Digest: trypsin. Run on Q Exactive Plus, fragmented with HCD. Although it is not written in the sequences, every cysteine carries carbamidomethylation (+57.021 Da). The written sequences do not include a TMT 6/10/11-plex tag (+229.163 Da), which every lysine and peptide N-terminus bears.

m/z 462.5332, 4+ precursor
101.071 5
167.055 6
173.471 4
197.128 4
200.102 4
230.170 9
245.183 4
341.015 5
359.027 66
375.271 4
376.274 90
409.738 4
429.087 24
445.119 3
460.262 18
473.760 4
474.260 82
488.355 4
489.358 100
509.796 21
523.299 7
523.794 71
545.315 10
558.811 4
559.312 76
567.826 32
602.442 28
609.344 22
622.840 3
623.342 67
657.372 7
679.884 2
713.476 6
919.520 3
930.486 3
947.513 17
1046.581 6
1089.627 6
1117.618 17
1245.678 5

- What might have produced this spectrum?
  RPFTSEVAQILK [99%]

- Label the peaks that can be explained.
  489.358 = y2 | 376.274 = y1 | 474.260 = b6++ | 559.312 = b8++ | 523.794 = b7++ | 623.342 = b9++ | 602.442 = y3 | 1117.618 = b8 | 947.513 = b6 | 230.170 = whole tag | 1046.581 = b7 | 713.476 = y4-NH3 | 1089.627 = a8 | 101.071 = imm Q | 1245.678 = b9 | 245.183 = y2++ | 200.102 = AQ internal | 409.738 = b5++ | 930.486 = b6-NH3 | 919.520 = a6 | 679.884 = b10++

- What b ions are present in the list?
  b5, b6, b7, b8, b9 and b10.